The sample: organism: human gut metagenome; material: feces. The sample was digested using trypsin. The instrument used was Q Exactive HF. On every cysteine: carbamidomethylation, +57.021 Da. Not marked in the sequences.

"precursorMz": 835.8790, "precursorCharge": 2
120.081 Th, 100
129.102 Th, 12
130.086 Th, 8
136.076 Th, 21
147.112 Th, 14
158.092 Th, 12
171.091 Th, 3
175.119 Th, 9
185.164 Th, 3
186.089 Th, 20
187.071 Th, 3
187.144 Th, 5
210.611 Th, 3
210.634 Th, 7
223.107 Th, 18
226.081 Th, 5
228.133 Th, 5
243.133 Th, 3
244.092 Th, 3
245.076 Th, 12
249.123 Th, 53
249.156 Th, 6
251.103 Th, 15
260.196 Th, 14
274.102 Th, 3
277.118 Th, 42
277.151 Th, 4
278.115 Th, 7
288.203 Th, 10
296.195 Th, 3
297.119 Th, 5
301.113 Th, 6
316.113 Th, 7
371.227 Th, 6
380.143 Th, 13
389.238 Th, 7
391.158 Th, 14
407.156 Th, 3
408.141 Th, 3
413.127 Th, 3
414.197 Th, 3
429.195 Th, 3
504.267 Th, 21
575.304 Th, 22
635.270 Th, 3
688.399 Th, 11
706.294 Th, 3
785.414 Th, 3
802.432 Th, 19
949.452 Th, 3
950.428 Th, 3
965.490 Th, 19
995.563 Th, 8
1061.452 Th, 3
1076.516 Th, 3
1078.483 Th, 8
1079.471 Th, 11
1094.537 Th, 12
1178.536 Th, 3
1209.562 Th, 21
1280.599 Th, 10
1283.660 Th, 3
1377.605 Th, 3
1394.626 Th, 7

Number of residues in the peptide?
14 amino acid residues.

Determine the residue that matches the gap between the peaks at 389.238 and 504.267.
Delta = 115.029; match: aspartate (D) (residue mass 115.027).

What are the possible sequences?
FENADEYNLADEIK
P(correct): 99%

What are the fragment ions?
immonium F 120.08, y_1-H2O 129.10, y_1-NH3 130.09, immonium Y 136.08, y_1 147.11, internal NA-CO 158.09, internal NA 186.09, internal AD 187.07, internal EN-H2O 226.08, internal NL 228.13, internal EI 243.13, internal EN 244.09, internal DE 245.08, a_2 249.12, y_2 260.20, b_2 277.12, internal YN 278.12, internal NAD 301.11, internal ADE 316.11, y_3-H2O 371.23, y_3 389.24, b_3 391.16, internal EYN 407.16, internal DEY 408.14, internal NLAD 414.20, internal LADE 429.20, y_4 504.27, y_5 575.30, y_7-NH3 785.41, y_7 802.43, y_8 965.49, y_9-H2O 1076.52, y_9 1094.54, y_10 1209.56, y_11 1280.60, y_12-NH3 1377.61, y_12 1394.63